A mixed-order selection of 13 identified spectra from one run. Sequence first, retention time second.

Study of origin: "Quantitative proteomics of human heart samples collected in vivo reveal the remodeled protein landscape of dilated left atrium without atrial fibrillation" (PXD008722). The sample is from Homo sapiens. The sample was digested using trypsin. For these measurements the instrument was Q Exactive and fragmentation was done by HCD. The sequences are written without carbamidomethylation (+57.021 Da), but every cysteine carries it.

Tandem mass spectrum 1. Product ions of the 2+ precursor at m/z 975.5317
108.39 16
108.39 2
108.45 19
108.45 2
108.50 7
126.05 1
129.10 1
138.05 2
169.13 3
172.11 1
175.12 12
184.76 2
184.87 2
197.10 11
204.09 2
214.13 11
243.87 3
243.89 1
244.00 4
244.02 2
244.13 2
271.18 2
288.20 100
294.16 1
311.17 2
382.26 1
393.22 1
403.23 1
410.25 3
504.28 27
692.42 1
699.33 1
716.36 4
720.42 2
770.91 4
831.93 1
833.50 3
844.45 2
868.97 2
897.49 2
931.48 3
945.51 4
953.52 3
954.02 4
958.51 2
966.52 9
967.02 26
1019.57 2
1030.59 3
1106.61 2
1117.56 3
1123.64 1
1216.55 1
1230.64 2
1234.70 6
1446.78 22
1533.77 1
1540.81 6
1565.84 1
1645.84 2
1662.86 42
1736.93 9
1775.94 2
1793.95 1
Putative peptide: GRPVPNVLWSKPDTDLR
How sure: confident, 99%
Assigned peaks:
m/z 175.12: y1
m/z 197.10: b2-NH3
m/z 214.13: b2
m/z 271.18: y2-NH3
m/z 288.20: y2
m/z 294.16: b3-NH3
m/z 311.17: internal-VPN
m/z 382.26: a4
m/z 393.22: b4-NH3
m/z 403.23: y3
m/z 410.25: b4
m/z 504.28: y4
m/z 692.42: a7
m/z 699.33: y6-NH3
m/z 716.36: y6
m/z 720.42: b7
m/z 770.91: y13 2+
m/z 831.93: b15 2+
m/z 833.50: b8
m/z 844.45: y7
m/z 868.97: y15 2+
m/z 931.48: y8
m/z 966.52: precursor-H2O 2+
m/z 967.02: precursor-NH3 2+
m/z 1019.57: b9
m/z 1106.61: b10
m/z 1117.56: y9
m/z 1230.64: y10
m/z 1234.70: b11
m/z 1446.78: b13
m/z 1540.81: y13
m/z 1645.84: b15-NH3
m/z 1662.86: b15
m/z 1736.93: y15
m/z 1775.94: b16
RT (min): 37.3

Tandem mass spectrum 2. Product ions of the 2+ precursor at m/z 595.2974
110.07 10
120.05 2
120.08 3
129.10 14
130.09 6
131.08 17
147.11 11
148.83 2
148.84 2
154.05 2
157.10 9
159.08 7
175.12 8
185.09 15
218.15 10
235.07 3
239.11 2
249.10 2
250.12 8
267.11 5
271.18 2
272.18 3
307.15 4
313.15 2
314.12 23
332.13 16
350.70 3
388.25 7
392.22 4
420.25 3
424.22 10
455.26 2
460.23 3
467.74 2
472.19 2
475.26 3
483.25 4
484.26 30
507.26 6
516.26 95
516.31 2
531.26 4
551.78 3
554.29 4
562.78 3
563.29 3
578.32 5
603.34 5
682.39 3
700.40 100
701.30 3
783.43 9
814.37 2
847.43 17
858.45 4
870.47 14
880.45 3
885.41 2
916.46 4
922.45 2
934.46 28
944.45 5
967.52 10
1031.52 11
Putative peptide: SAPSM(ox)PSQGLAK
How sure: confident, 99%
Assigned peaks:
m/z 129.10: y1-H2O
m/z 130.09: y1-NH3
m/z 131.08: a2
m/z 147.11: y1
m/z 157.10: internal-PS-CO
m/z 159.08: b2
m/z 185.09: internal-PS
m/z 218.15: y2
m/z 235.07: internal-SM(ox)
m/z 313.15: internal-PSQ
m/z 314.12: internal-PSM(ox)-H2O
m/z 332.13: internal-PSM(ox)
m/z 350.70: y7 2+
m/z 388.25: y4
m/z 392.22: y8-CH4SO 2+
m/z 424.22: y8 2+
m/z 467.74: y9 2+
m/z 472.19: b5-H2O
m/z 483.25: internal-PSQGL
m/z 484.26: y10-CH4SO 2+
m/z 507.26: y10-H2O 2+
m/z 516.26: y10 2+
m/z 516.31: y5
m/z 551.78: y11 2+
m/z 554.29: internal-PSQGLA
m/z 603.34: y6
m/z 682.39: y7-H2O
m/z 700.40: y7
m/z 783.43: y8-CH4SO
m/z 847.43: y8
m/z 870.47: y9-CH4SO
m/z 916.46: y9-H2O
m/z 934.46: y9
m/z 967.52: y10-CH4SO
m/z 1031.52: y10
RT (min): 13.4

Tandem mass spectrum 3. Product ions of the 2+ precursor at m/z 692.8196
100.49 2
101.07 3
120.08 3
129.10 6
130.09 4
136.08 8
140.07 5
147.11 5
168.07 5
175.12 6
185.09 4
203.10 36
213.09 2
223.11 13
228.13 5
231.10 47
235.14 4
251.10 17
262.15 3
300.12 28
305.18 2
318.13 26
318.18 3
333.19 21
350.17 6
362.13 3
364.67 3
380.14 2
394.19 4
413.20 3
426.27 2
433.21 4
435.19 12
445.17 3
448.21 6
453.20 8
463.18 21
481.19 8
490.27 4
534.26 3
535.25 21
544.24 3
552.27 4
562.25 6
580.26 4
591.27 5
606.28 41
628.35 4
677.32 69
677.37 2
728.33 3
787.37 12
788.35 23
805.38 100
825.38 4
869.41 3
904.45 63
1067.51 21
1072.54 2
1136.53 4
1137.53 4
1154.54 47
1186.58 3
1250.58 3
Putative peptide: TESYVQAASDASR
How sure: confident, 99%
Assigned peaks:
m/z 101.07: imm(Q)
m/z 136.08: imm(Y)
m/z 175.12: y1
m/z 203.10: a2
m/z 213.09: b2-H2O
m/z 223.11: internal-SY-CO
m/z 228.13: internal-VQ
m/z 231.10: b2
m/z 251.10: internal-SY
m/z 262.15: y2
m/z 300.12: b3-H2O
m/z 318.13: b3
m/z 333.19: y3
m/z 350.17: internal-SYV
m/z 362.13: internal-ESY-H2O
m/z 380.14: internal-ESY
m/z 394.19: y8-H2O 2+
m/z 448.21: y4
m/z 453.20: a4
m/z 463.18: b4-H2O
m/z 481.19: b4
m/z 534.26: y10 2+
m/z 535.25: y5
m/z 552.27: a5
m/z 562.25: b5-H2O
m/z 580.26: b5
m/z 606.28: y6
m/z 677.32: y7
m/z 787.37: y8-H2O
m/z 788.35: y8-NH3
m/z 805.38: y8
m/z 904.45: y9
m/z 1067.51: y10
m/z 1136.53: y11-H2O
m/z 1154.54: y11
RT (min): 22.9

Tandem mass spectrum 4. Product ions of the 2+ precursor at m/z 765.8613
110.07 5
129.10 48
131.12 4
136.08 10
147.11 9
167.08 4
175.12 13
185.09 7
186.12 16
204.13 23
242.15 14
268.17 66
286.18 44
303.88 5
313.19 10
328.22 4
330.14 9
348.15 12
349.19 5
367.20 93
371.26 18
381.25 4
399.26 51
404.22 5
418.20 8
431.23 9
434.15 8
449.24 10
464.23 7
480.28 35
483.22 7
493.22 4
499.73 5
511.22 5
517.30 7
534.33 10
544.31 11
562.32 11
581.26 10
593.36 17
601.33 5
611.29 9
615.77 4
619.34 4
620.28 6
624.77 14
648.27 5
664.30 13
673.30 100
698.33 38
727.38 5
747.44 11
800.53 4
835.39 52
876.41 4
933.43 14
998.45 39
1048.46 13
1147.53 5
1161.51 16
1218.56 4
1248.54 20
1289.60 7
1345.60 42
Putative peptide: GKPSYYHSFGMTR
How sure: confident, 99%
Assigned peaks:
m/z 110.07: imm(H)
m/z 136.08: imm(Y)
m/z 175.12: y1
m/z 186.12: b2
m/z 313.19: internal-KPS
m/z 330.14: internal-PSY-H2O
m/z 348.15: internal-PSY
m/z 418.20: y7 2+
m/z 464.23: y4
m/z 499.73: y8 2+
m/z 511.22: internal-PSYY
m/z 581.26: y9 2+
m/z 611.29: y5
m/z 615.77: y10-H2O 2+
m/z 624.77: y10 2+
m/z 648.27: internal-PSYYH
m/z 664.30: y11-H2O 2+
m/z 673.30: y11 2+
m/z 698.33: y6
m/z 835.39: y7
m/z 998.45: y8
m/z 1161.51: y9
m/z 1248.54: y10
m/z 1345.60: y11
RT (min): 21.6

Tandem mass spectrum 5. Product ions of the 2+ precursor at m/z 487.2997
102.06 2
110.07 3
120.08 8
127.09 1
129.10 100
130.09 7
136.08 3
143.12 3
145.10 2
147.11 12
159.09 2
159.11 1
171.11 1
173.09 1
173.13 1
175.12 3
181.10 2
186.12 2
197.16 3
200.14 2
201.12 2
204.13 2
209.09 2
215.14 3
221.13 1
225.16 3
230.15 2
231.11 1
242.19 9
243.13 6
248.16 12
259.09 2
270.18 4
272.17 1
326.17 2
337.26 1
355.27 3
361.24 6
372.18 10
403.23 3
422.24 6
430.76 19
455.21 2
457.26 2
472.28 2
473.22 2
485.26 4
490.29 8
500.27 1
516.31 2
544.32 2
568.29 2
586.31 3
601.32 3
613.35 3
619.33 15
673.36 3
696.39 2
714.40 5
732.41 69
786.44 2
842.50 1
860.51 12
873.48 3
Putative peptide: LKLEELTK
How sure: confident, 99%
Assigned peaks:
m/z 102.06: imm(E)
m/z 129.10: y1-H2O
m/z 130.09: y1-NH3
m/z 147.11: y1
m/z 215.14: internal-LT
m/z 225.16: b2-NH3
m/z 230.15: y2-H2O
m/z 242.19: b2
m/z 243.13: internal-LE
m/z 248.16: y2
m/z 259.09: internal-EE
m/z 337.26: b3-H2O
m/z 355.27: b3
m/z 361.24: y3
m/z 372.18: internal-LEE
m/z 422.24: y7-NH3 2+
m/z 430.76: y7 2+
m/z 472.28: y4-H2O
m/z 473.22: internal-EELT
m/z 485.26: internal-LEEL
m/z 490.29: y4
m/z 500.27: internal-KLEE
m/z 601.32: y5-H2O
m/z 613.35: b5
m/z 619.33: y5
m/z 714.40: y6-H2O
m/z 732.41: y6
m/z 842.50: y7-H2O
m/z 860.51: y7
RT (min): 26.2

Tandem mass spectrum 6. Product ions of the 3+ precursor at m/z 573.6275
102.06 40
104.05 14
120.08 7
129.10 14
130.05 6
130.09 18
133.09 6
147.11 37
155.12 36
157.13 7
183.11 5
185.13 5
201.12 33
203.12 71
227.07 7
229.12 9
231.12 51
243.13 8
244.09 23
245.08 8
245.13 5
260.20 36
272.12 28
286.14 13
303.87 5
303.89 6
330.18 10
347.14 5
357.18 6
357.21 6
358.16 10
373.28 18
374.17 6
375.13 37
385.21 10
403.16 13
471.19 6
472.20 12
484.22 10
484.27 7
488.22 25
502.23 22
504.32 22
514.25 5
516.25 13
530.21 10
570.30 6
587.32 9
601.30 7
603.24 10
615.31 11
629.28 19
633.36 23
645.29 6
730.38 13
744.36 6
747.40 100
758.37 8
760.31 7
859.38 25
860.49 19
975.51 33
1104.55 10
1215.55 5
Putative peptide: VMVGDLEDINEMIIK
How sure: confident, 99%
Assigned peaks:
m/z 102.06: imm(E)
m/z 104.05: imm(M)
m/z 129.10: y1-H2O
m/z 130.09: y1-NH3
m/z 147.11: y1
m/z 201.12: internal-DL-CO
m/z 203.12: a2
m/z 227.07: internal-ED-H2O
m/z 229.12: internal-DL
m/z 231.12: b2
m/z 243.13: internal-LE
m/z 244.09: internal-NE
m/z 245.08: internal-ED
m/z 245.13: internal-MI
m/z 260.20: y2
m/z 272.12: internal-VGD
m/z 286.14: internal-GDL
m/z 330.18: b3
m/z 357.18: internal-INE
m/z 358.16: internal-DLE
m/z 373.28: y3
m/z 374.17: internal-EMI
m/z 375.13: internal-NEM
m/z 385.21: internal-VGDL
m/z 403.16: internal-MVGD
m/z 472.20: internal-EDIN
m/z 484.22: b5-H2O
m/z 488.22: internal-INEM
m/z 502.23: b5
m/z 504.32: y4
m/z 633.36: y5
m/z 730.38: y6-NH3
m/z 744.36: b7
m/z 747.40: y6
m/z 859.38: b8
m/z 860.49: y7
m/z 975.51: y8
m/z 1104.55: y9
m/z 1215.55: b11
RT (min): 55.7

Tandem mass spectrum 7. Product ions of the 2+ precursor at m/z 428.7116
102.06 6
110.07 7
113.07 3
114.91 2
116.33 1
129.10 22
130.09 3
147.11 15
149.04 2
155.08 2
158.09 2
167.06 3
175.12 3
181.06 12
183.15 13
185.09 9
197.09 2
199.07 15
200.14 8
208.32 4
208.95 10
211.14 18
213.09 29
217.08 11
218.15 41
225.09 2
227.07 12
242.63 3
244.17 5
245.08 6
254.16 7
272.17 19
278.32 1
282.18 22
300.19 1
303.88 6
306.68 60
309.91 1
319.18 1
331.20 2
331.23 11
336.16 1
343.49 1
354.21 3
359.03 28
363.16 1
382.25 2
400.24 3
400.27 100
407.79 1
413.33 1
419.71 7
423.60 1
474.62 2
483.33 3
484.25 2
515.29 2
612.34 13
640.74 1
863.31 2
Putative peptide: EDPDPRK
How sure: probable, 85%
Lower-ranked matches: something unlisted - unlikely, 15%
Assigned peaks:
m/z 102.06: a1
m/z 129.10: y1-H2O
m/z 130.09: y1-NH3
m/z 147.11: y1
m/z 185.09: internal-DP-CO
m/z 213.09: internal-DP
m/z 217.08: a2
m/z 227.07: b2-H2O
m/z 245.08: b2
m/z 254.16: internal-PR
m/z 306.68: y5 2+
m/z 382.25: y3-H2O
m/z 400.27: y3
m/z 419.71: precursor-H2O 2+
m/z 515.29: y4
m/z 612.34: y5
RT (min): 5.1

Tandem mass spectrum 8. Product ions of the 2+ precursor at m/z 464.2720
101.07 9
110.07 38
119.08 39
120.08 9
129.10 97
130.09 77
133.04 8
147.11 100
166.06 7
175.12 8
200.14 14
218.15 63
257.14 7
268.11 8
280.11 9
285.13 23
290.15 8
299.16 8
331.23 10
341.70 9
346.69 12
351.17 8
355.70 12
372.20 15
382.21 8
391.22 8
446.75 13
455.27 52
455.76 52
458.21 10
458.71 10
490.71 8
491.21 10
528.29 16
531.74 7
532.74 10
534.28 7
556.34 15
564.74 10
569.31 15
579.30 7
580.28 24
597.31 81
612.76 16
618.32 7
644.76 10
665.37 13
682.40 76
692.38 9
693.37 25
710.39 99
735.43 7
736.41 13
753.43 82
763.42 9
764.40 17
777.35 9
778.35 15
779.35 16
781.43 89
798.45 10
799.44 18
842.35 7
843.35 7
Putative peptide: QSRPGALAK
How sure: confident, 98%
Assigned peaks:
m/z 101.07: a1
m/z 129.10: y1-H2O
m/z 130.09: y1-NH3
m/z 147.11: y1
m/z 200.14: y2-H2O
m/z 218.15: y2
m/z 290.15: b6-H2O 2+
m/z 299.16: b6 2+
m/z 331.23: y3
m/z 346.69: b7-H2O 2+
m/z 355.70: b7 2+
m/z 372.20: b3
m/z 382.21: b8-H2O 2+
m/z 391.22: b8 2+
m/z 455.27: precursor-H2O 2+
m/z 455.76: precursor-NH3 2+
m/z 556.34: y6
m/z 569.31: a6
m/z 579.30: b6-H2O
m/z 580.28: b6-NH3
m/z 597.31: b6
m/z 682.40: a7
m/z 692.38: b7-H2O
m/z 693.37: b7-NH3
m/z 710.39: b7
m/z 753.43: a8
m/z 763.42: b8-H2O
m/z 764.40: b8-NH3
m/z 781.43: b8
RT (min): 6.4

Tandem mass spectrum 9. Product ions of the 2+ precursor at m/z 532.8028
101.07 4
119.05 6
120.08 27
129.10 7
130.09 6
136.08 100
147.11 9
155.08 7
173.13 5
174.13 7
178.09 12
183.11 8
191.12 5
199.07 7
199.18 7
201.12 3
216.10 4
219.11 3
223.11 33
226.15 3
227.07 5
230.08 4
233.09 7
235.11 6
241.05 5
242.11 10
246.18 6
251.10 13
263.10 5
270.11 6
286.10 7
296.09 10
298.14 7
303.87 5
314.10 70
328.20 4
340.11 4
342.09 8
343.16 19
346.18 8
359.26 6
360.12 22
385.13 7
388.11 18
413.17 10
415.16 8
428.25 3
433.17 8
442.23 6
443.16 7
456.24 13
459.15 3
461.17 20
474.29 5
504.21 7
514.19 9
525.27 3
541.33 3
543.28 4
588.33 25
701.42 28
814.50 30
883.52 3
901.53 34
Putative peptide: YSLINDLVK
How sure: confident, 99%
Assigned peaks:
m/z 129.10: y1-H2O
m/z 130.09: y1-NH3
m/z 136.08: imm(Y)
m/z 147.11: y1
m/z 173.13: internal-SL-CO
m/z 183.11: internal-SL-H2O
m/z 201.12: internal-SL
m/z 223.11: a2
m/z 230.08: internal-ND
m/z 233.09: b2-H2O
m/z 246.18: y2
m/z 251.10: b2
m/z 343.16: internal-IND
m/z 346.18: b3-H2O
m/z 359.26: y3
m/z 428.25: internal-SLIN
m/z 442.23: internal-NDLV
m/z 456.24: internal-LIND
m/z 474.29: y4
m/z 588.33: y5
m/z 701.42: y6
m/z 814.50: y7
m/z 883.52: y8-H2O
m/z 901.53: y8
RT (min): 48.5

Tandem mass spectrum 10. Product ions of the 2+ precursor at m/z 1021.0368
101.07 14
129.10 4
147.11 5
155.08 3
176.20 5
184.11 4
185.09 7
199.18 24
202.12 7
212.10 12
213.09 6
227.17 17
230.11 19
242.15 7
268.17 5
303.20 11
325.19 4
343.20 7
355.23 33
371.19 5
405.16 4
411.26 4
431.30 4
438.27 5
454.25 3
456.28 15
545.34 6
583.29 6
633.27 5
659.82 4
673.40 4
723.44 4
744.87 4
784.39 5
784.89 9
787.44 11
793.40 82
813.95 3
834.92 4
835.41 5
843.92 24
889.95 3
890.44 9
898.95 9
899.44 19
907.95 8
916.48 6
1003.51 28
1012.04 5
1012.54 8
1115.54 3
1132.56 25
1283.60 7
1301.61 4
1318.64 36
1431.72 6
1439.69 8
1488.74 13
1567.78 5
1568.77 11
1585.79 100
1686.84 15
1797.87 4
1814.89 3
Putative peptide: IIQTPGLWESENQNKGVK
How sure: confident, 99%
Assigned peaks:
m/z 101.07: imm(Q)
m/z 129.10: y1-H2O
m/z 147.11: y1
m/z 155.08: internal-PG
m/z 199.18: a2
m/z 202.12: internal-QT-CO
m/z 212.10: internal-QT-H2O
m/z 227.17: b2
m/z 230.11: internal-QT
m/z 242.15: internal-IQ
m/z 268.17: internal-PGL
m/z 303.20: y3
m/z 325.19: internal-IQT-H2O
m/z 343.20: internal-IQT
m/z 355.23: b3
m/z 431.30: y4
m/z 438.27: b4-H2O
m/z 454.25: internal-PGLW
m/z 456.28: b4
m/z 545.34: y5
m/z 583.29: internal-PGLWE
m/z 659.82: y11 2+
m/z 673.40: y6
m/z 723.44: b7
m/z 744.87: y13 2+
m/z 784.39: y14-H2O 2+
m/z 784.89: y14-NH3 2+
m/z 787.44: y7
m/z 793.40: y14 2+
m/z 834.92: y15-H2O 2+
m/z 835.41: y15-NH3 2+
m/z 843.92: y15 2+
m/z 898.95: y16-H2O 2+
m/z 899.44: y16-H2O 2+ isotope
m/z 907.95: y16 2+
m/z 916.48: y8
m/z 1003.51: y9
m/z 1115.54: y10-NH3
m/z 1132.56: y10
m/z 1301.61: y11-NH3
m/z 1318.64: y11
m/z 1431.72: y12
m/z 1488.74: y13
m/z 1567.78: y14-H2O
m/z 1568.77: y14-NH3
m/z 1585.79: y14
m/z 1686.84: y15
m/z 1797.87: y16-NH3
m/z 1814.89: y16
RT (min): 35.1

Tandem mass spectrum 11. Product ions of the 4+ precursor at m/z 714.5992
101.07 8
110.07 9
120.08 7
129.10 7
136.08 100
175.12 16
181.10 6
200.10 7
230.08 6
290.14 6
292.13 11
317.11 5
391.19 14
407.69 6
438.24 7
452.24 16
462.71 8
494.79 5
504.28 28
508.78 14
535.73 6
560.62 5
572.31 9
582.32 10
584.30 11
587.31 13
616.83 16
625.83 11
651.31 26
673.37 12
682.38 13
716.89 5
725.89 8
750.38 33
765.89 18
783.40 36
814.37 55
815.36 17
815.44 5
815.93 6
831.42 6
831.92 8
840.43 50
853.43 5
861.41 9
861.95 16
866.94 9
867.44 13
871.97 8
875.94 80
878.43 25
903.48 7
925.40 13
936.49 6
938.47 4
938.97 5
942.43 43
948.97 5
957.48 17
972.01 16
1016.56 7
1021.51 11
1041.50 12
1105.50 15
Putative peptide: KRSEAPPHIFSISDNAYQYM(ox)LTDR
How sure: confident, 99%
Assigned peaks:
m/z 101.07: imm(Q)
m/z 110.07: imm(H)
m/z 120.08: imm(F)
m/z 136.08: imm(Y)
m/z 175.12: y1
m/z 230.08: internal-DN
m/z 290.14: y2
m/z 292.13: internal-YQ
m/z 317.11: internal-SDN
m/z 391.19: y3
m/z 407.69: y6 2+
m/z 452.24: b8 2+
m/z 462.71: y7-H2O 2+
m/z 504.28: y4
m/z 508.78: b9 2+
m/z 560.62: b15 3+
m/z 572.31: b5
m/z 582.32: b10 2+
m/z 584.30: b16 3+
m/z 587.31: y5-CH4SO
m/z 616.83: b11-H2O 2+
m/z 625.83: b11 2+
m/z 651.31: y5
m/z 673.37: b12-H2O 2+
m/z 682.38: b12 2+
m/z 716.89: b13-H2O 2+
m/z 725.89: b13 2+
m/z 750.38: y6-CH4SO
m/z 783.40: b14 2+
m/z 814.37: y6
m/z 831.42: b15-H2O 2+
m/z 831.92: b15-NH3 2+
m/z 840.43: b15 2+
m/z 866.94: b16-H2O 2+
m/z 867.44: b16-NH3 2+
m/z 875.94: b16 2+
m/z 878.43: y7-CH4SO
m/z 903.48: b8
m/z 925.40: y7-NH3
m/z 942.43: y7
m/z 948.97: b17-NH3 2+
m/z 957.48: b17 2+
m/z 1016.56: b9
m/z 1021.51: b18 2+
m/z 1041.50: y8-CH4SO
m/z 1105.50: y8
RT (min): 42.8

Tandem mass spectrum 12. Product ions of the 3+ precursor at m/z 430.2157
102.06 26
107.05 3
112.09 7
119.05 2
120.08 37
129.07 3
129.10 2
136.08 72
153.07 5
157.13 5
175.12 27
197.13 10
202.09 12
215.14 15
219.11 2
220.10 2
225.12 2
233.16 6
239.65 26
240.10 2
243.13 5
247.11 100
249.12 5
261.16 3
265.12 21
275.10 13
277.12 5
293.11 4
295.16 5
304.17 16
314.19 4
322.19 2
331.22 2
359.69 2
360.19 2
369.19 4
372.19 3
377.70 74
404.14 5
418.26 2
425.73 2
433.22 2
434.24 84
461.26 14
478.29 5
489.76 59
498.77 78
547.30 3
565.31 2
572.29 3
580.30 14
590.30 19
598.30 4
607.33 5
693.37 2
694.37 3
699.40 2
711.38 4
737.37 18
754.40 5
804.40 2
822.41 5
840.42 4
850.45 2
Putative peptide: EYELFEFRR
How sure: confident, 99%
Assigned peaks:
m/z 102.06: a1
m/z 112.09: imm(R-NH3)
m/z 120.08: imm(F)
m/z 136.08: imm(Y)
m/z 175.12: y1
m/z 215.14: internal-EL-CO
m/z 225.12: internal-EL-H2O
m/z 233.16: internal-LF-CO
m/z 239.65: y3 2+
m/z 243.13: internal-EL
m/z 249.12: internal-FE-CO
m/z 261.16: internal-LF
m/z 265.12: a2
m/z 275.10: b2-H2O
m/z 277.12: internal-FE
m/z 293.11: b2
m/z 295.16: y4-H2O 2+
m/z 304.17: y4 2+
m/z 314.19: y2-NH3
m/z 331.22: y2
m/z 369.19: y5-NH3 2+
m/z 377.70: y5 2+
m/z 404.14: b3-H2O
m/z 425.73: y6-NH3 2+
m/z 433.22: internal-EFR
m/z 434.24: y6 2+
m/z 461.26: y3-NH3
m/z 478.29: y3
m/z 489.76: y7-H2O 2+
m/z 498.77: y7 2+
m/z 580.30: y8 2+
m/z 590.30: y4-NH3
m/z 607.33: y4
m/z 737.37: y5-NH3
m/z 754.40: y5
m/z 850.45: y6-NH3
RT (min): 43.8

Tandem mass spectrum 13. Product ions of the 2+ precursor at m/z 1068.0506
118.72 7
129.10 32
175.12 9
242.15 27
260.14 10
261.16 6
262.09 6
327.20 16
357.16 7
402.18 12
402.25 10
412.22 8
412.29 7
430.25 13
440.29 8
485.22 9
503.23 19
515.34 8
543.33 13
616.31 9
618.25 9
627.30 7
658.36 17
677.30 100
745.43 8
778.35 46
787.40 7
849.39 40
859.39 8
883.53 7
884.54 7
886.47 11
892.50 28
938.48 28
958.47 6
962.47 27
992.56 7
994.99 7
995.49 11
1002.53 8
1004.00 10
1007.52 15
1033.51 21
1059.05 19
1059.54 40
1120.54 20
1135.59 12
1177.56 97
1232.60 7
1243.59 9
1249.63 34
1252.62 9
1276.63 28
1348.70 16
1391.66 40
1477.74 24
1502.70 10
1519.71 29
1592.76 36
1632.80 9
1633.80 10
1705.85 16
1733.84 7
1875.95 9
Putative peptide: MKGLIDEVNQDFTNRINK
How sure: confident, 99%
Assigned peaks:
m/z 129.10: y1-H2O
m/z 260.14: b2
m/z 261.16: y2
m/z 402.25: a4
m/z 412.29: internal-KGLI
m/z 430.25: b4
m/z 515.34: a5
m/z 543.33: b5
m/z 616.31: y10-H2O 2+
m/z 658.36: b6
m/z 745.43: y6
m/z 787.40: b7
m/z 886.47: b8
m/z 892.50: y7
m/z 938.48: y16 2+
m/z 994.99: b17 2+
m/z 995.49: b17 2+ isotope
m/z 1002.53: y17 2+
m/z 1007.52: y8
m/z 1059.05: precursor-H2O 2+
m/z 1059.54: precursor-NH3 2+
m/z 1135.59: y9
m/z 1232.60: y10-NH3
m/z 1243.59: b11
m/z 1249.63: y10
m/z 1348.70: y11
m/z 1477.74: y12
m/z 1592.76: y13
m/z 1705.85: y14
m/z 1875.95: y16
RT (min): 45.9